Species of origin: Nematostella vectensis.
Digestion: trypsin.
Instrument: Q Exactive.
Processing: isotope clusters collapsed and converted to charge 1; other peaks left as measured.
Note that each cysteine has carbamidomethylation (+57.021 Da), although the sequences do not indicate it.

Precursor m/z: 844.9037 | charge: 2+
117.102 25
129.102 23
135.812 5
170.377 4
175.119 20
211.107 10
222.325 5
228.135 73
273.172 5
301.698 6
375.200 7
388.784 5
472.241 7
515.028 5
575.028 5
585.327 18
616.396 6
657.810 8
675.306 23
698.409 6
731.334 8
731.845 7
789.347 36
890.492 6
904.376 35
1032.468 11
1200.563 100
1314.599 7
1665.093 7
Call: VQFNPAKDNPNSSDR
How sure: confident, 99%
Formula: C70H109N23O26
Calculated monoisotopic mass: 1687.7914 Da
Error: +0.9 ppm
Backbone bonds with an ion: 8 of 14
Protein: K Homology domain-containing protein (NEMVEDRAFT_v1g244532, A7SDL7)
Protein's organism: Nematostella vectensis
Neutral mass: 1687.793 Da
Order not fixed by the main ion series: V1-Q2, P5-A6, P10-D14
Labelled peaks: 1200.563: y11, 228.135: b2, 789.347: y7, 904.376: y8, 675.306: y6, 175.119: y1, 1032.468: y9, 211.107: b2-NH3, 657.810: y12²⁺, 731.334: y13²⁺, 1314.599: y12, 375.200: b3